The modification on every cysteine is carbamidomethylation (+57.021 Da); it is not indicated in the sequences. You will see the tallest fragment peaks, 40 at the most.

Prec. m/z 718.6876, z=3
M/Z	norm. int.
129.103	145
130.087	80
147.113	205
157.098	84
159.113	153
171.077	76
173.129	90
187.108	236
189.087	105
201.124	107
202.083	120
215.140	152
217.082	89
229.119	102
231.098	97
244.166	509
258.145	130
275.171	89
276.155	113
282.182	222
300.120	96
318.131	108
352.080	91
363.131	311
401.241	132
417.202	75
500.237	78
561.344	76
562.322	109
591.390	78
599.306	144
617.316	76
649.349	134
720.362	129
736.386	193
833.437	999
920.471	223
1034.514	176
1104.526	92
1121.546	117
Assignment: VSITSEVESTSNSPSSSSLQK - 0.99
Chemical formula: C87H148N24O39; Precursor mass error: +3.4 ppm; Taxon: Homo sapiens; Measured neutral mass: 2153.041 Da; Order taken from the database: V1-S2, I3-T4, S5-E6, V7-T10, S17-L19
Fragment matches:
833.437  y8
187.108  b2
920.471  y9
282.182  b3-H2O
147.113  y1
736.386  y7
1034.514  y10
159.113  a2
215.140  internal IT
129.103  y1-H2O
599.306  b6-H2O
649.349  y6
401.241  b4
258.145  y2-NH3
202.083  internal SN
1121.546  y11
562.322  y5
318.131  internal TSE
201.124  internal SI
189.087  internal TS
229.119  internal EV
300.120  internal TSE-H2O
1104.526  y11-NH3
173.129  internal SI-CO
217.082  internal SE
275.171  y2
130.087  y1-NH3
171.077  internal TS-H2O
617.316  b6
417.202  internal TSEV

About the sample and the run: organism=Homo sapiens. The sample: strain: HEK293T; material: cells; method: Q Exactive, data-dependent MS/MS. Enzymatic digestion was performed using trypsin. Fragmentation = HCD.